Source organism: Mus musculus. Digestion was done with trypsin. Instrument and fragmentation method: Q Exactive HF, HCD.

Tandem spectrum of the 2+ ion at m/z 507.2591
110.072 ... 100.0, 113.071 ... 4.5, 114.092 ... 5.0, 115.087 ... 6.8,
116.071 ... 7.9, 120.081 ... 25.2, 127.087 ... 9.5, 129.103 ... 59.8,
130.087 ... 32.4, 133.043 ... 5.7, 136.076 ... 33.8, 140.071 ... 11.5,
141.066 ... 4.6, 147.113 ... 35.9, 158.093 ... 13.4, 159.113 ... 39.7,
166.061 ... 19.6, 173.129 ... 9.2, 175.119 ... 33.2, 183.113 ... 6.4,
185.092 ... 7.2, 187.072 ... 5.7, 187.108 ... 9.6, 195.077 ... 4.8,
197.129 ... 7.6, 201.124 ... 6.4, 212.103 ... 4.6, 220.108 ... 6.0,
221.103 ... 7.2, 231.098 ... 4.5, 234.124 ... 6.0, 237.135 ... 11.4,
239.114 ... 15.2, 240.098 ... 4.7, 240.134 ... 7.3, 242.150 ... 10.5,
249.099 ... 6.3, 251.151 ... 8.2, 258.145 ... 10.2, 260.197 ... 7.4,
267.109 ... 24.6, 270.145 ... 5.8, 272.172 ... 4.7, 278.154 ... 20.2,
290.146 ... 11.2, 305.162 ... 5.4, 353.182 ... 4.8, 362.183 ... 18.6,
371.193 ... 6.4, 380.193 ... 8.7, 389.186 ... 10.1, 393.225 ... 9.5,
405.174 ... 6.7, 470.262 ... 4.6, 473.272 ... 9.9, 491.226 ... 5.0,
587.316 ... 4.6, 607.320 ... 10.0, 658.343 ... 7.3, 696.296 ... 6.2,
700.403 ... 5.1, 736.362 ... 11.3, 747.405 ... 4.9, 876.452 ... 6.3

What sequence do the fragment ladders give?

The precursor at m/z 507.2591, charge 2+, has a neutral mass of 1012.504 Da.

y series | from C-terminus | start H2O + H+ (19.018):
y1 147.113: +128.095 = K
y2 278.154: +131.041 = M
y 747.405: +469.251 = residues left unassigned
y 876.452: +129.047 = E
From the final y ion to the full peptide (MH+): 137.06 = H

Start at 1.007 (a proton) and follow the b series from the N-terminus:
b2 267.109: +266.102 = maybe E + H; order not shown
b3 380.193: +113.084 = L/I
b5 607.320: +227.127 = maybe A + R, or L/I + N, or Q + V; order not shown
b6 736.362: +129.042 = E
Last b -> MH+ - H2O (whole peptide): 259.14 = maybe K + M; order not shown

Result: HEL{227.127}EMK, incomplete where a mass is shown. Any L could be I.

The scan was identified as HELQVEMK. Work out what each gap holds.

Gap 227.127 -> QV (227.127)
Total: 1012.501 Da calculated, 1012.504 Da from the precursor.

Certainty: high
Matched peaks:
| m/z | ion |
|---|---|
| 147.113 | y1+ |
| 278.154 | y2+ |
| 747.405 | y6+ |
| 876.452 | y7+ |
| 267.109 | b2+ |
| 380.193 | b3+ |
| 607.320 | b5+ |
| 736.362 | b6+ |
| 129.103 | y1-H2O+ |
| 130.087 | y1-NH3+ |
| 389.186 | y3-H2O+ |
| 249.099 | b2-H2O+ |
| 362.183 | b3-H2O+ |
| 491.226 | b4-NH3+ |
| 239.114 | a2+ |
| 353.182 | int(ELQ-H2O) |
| 371.193 | int(ELQ) |
| 470.262 | int(ELQV) |
| 110.072 | imm. H |